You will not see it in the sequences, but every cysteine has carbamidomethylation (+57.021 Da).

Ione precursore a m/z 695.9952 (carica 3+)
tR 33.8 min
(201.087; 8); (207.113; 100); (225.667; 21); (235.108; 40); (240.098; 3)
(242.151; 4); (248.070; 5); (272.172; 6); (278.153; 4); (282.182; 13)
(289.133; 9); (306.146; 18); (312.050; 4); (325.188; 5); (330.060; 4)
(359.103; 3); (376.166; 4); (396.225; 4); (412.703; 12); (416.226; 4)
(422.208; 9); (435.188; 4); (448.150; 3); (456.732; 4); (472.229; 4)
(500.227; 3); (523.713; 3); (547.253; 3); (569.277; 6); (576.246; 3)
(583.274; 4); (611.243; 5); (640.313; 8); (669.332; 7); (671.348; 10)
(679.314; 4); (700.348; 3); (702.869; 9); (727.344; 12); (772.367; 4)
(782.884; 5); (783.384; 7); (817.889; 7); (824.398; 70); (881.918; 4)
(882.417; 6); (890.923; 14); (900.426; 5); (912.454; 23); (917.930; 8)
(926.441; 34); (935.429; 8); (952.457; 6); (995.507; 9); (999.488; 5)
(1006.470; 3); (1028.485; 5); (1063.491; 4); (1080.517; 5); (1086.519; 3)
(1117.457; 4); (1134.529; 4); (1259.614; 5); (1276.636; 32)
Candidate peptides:
1. SFAESCKPVQQPSAFGSMK [secure]
Modified residues: only the fixed ones
Calculated monoisotopic mass: 2084.9659 Da
Error: -1.0 ppm
Backbone bonds with an ion: 14 of 18
From protein: Glycogen synthase kinase-3 beta (GSK3B, P49841)
Location: 9-27
Precursor neutral mass: 2084.964 Da
Specificity: one end was not made by the enzyme
Order taken from the database: S1-F2, P8-V9, G16-S17, M18-K19
Fragment matches:
- 278.153: y2
- 422.208: y4
- 569.277: y5
- 640.313: y6
- 727.344: y7
- 824.398: y8
- 412.703: y8²⁺
- 952.457: y9
- 1080.517: y10
- 1276.636: y12
- 702.869: y13²⁺
- 782.884: y14²⁺
- 890.923: y16²⁺
- 926.441: y17²⁺
- 235.108: b2
- 306.146: b3
- 435.188: b4
- 1006.470: b9
- 1134.529: b10
- 935.429: y9-NH3
- 1063.491: y10-NH3
- 1259.614: y12-NH3
- 817.889: y15-NH3²⁺
- 881.918: y16-H2O²⁺
- 882.417: y16-NH3²⁺
- 917.930: y17-NH3²⁺
- 207.113: a2
- 201.087: AE internal
- 248.070: SC internal
- 289.133: CK internal
- 325.188: PVQ internal
- 376.166: SCK internal
- 448.150: AESC internal
- 547.253: PSAFGS internal
- 783.384: y14²⁺ M+1

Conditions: Sample origin: Homo sapiens. Conditions of this sample: material: recombinant tau protein; treatment: GSK3β in vitro phosphorylation; tau isoform: 0N3R. The peptides result from digestion with trypsin. For these measurements the instrument was Orbitrap Exploris 480 and fragmentation was done by HCD.